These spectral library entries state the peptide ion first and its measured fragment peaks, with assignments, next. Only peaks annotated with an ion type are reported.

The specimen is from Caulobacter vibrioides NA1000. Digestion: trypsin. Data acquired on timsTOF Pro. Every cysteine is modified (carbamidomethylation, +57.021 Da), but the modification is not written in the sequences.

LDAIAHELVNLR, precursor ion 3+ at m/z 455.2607
* 267.1079 -> 86 "internal-HE",
* 322.1895 -> 57 "internal-IAH",
* 338.1465 -> 94 "internal-AHE",
* 385.2194 -> 136 "y3-NH3",
* 402.2440 -> 123 "y3",
* 440.7559 -> 298 "y7^2",
* 451.2324 -> 108 "internal-IAHE",
* 476.2733 -> 254 "y8^2",
* 501.3103 -> 367 "y4",
* 532.8108 -> 42 "y9^2",
* 568.3291 -> 207 "y10^2",
* 614.3983 -> 807 "y5",
* 617.3406 -> 52 "y11-NH3^2",
* 625.8435 -> 315 "y11^2",
* 725.4343 -> 94 "y6-H2O",
* 732.3582 -> 65 "b7-H2O",
* 743.4426 -> 988 "y6",
* 863.4594 -> 43 "b8",
* 880.5007 -> 358 "y7",
* 951.5377 -> 1000 "y8"
Chance of being right: 0.99

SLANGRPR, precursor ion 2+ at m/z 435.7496
* 255.1438 -> 29 "y2-NH3",
* 272.1703 -> 69 "y2",
* 399.2100 -> 31 "internal-ANGR",
* 426.7400 -> 44 "precursor-H2O^2",
* 468.2669 -> 97 "y4-NH3",
* 485.2947 -> 53 "y4",
* 653.3475 -> 425 "y6-NH3",
* 670.3742 -> 306 "y6",
* 696.3810 -> 25 "b7",
* 766.4320 -> 24 "y7-NH3",
* 783.4598 -> 79 "y7",
* 870.4914 -> 1000 "precursor"
Chance of being right: 0.99

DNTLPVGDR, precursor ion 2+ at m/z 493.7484
* 303.1285 -> 18 "a3",
* 313.1116 -> 174 "b3-H2O",
* 330.1431 -> 11 "y3-NH3",
* 331.1227 -> 37 "b3",
* 347.1676 -> 47 "y3",
* 369.1767 -> 39 "internal-PVGD",
* 426.1989 -> 48 "b4-H2O",
* 427.1821 -> 23 "b4-NH3",
* 427.2299 -> 12 "y8-H2O^2",
* 444.2132 -> 10 "b4",
* 525.2774 -> 38 "y5-H2O",
* 526.2639 -> 85 "y5-NH3",
* 543.2883 -> 1000 "y5",
* 656.3761 -> 107 "y6",
* 739.4114 -> 11 "y7-H2O",
* 757.4198 -> 139 "y7"
Chance of being right: 0.99

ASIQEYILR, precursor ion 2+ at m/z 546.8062
* 230.1134 -> 15 "internal-QE-CO",
* 242.1484 -> 25 "internal-IQ",
* 254.1504 -> 41 "b3-H2O",
* 258.1076 -> 22 "internal-QE",
* 271.1770 -> 23 "y2-NH3",
* 272.1598 -> 16 "b3",
* 288.2020 -> 104 "y2",
* 293.1151 -> 33 "internal-EY",
* 329.1808 -> 14 "internal-SIQ",
* 371.1952 -> 21 "internal-IQE",
* 383.1914 -> 11 "b4-NH3",
* 384.2611 -> 13 "y3-NH3",
* 400.2193 -> 26 "b4",
* 401.2863 -> 124 "y3",
* 421.1703 -> 41 "internal-QEY",
* 459.2592 -> 12 "y7-NH3^2",
* 467.7728 -> 42 "y7^2",
* 502.7722 -> 13 "y8-NH3^2",
* 511.2510 -> 23 "b5-H2O",
* 529.2584 -> 22 "b5",
* 534.2590 -> 14 "internal-IQEY",
* 564.3497 -> 400 "y4",
* 675.3827 -> 59 "y5-H2O",
* 676.3685 -> 20 "y5-NH3",
* 693.3925 -> 803 "y5",
* 803.4419 -> 179 "y6-H2O",
* 804.4282 -> 347 "y6-NH3",
* 821.4513 -> 1000 "y6",
* 934.5356 -> 137 "y7",
* 1004.5475 -> 20 "y8-NH3",
* 1021.5670 -> 49 "y8"
Chance of being right: 0.99